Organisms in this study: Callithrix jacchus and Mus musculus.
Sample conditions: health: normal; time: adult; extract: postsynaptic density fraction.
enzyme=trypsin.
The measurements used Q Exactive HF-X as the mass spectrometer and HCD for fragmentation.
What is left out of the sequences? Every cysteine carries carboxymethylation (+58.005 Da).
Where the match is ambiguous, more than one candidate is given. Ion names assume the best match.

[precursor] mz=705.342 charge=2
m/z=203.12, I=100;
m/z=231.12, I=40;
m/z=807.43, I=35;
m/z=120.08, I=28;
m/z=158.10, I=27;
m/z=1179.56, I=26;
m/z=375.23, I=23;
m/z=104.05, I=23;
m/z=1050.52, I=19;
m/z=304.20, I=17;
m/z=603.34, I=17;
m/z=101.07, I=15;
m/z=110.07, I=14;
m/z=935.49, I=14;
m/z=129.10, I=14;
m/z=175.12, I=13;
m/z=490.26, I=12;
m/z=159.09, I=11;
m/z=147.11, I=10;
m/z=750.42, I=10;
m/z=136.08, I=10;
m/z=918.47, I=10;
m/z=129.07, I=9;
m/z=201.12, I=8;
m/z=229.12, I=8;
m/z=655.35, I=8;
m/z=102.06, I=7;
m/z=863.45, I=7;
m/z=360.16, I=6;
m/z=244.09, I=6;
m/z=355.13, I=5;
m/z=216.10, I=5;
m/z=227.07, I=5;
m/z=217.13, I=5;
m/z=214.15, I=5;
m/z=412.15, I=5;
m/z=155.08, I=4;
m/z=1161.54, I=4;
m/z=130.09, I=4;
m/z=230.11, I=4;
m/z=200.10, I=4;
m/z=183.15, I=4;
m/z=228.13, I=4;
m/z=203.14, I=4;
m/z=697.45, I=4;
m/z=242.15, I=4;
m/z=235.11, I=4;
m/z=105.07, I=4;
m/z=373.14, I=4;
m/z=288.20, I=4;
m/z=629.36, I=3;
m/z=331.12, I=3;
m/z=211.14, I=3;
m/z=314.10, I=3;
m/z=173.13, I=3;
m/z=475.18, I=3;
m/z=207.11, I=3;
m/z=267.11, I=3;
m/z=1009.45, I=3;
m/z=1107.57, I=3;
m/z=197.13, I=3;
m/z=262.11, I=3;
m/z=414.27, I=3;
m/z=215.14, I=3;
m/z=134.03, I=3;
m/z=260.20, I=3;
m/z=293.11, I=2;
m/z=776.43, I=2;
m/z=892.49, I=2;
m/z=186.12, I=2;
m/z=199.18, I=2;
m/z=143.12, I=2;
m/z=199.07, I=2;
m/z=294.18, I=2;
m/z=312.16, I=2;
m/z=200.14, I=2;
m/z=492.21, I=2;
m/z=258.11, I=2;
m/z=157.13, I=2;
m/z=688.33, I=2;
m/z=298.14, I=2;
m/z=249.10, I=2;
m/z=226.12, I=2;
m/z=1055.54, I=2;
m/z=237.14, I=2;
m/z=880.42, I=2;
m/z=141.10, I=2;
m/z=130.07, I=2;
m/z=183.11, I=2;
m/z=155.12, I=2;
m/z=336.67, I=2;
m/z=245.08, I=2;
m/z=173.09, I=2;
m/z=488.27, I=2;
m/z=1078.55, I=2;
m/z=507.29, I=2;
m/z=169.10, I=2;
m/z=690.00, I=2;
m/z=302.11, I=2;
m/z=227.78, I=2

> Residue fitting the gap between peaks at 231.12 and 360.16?
Peak-to-peak difference 129.04; matches glutamate (E), residue mass 129.04.

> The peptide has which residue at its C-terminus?
Arginine [R].

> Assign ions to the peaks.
{"175.12": "y1+ +R", "288.20": "y2+ +L", "375.23": "y3+ +S", "490.26": "y4+ +D", "603.34": "y5+ +L", "750.42": "y6+ +F", "807.43": "y7+ +G", "935.49": "y8+ +Q", "1050.52": "y9+ +D", "1179.56": "y10+ +E", "231.12": "b2+ +MV", "360.16": "b3+ +E", "475.18": "b4+ +D", "918.47": "y8-NH3+", "1161.54": "y10-H2O+", "203.12": "a2+", "173.13": "SL-CO internal", "183.11": "SL-H2O internal", "201.12": "SL internal", "216.10": "DQ-CO internal", "227.07": "ED-H2O internal", "229.12": "VE internal", "244.09": "DQ internal", "245.08": "ED internal", "101.07": "Imm-Q", "102.06": "Imm-E", "104.05": "Imm-M", "120.08": "Imm-F"}

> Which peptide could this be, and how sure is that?
MVEDQGFLDSLR, 0.99

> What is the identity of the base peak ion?
Ion a2+ is the peak at m/z 203.12: the first 2 residues (MV), charge 1+, minus CO.

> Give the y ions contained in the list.
y1, y2, y3, y4, y5, y6, y7, y8, y9 and y10.

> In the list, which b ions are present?
b2, b3 and b4.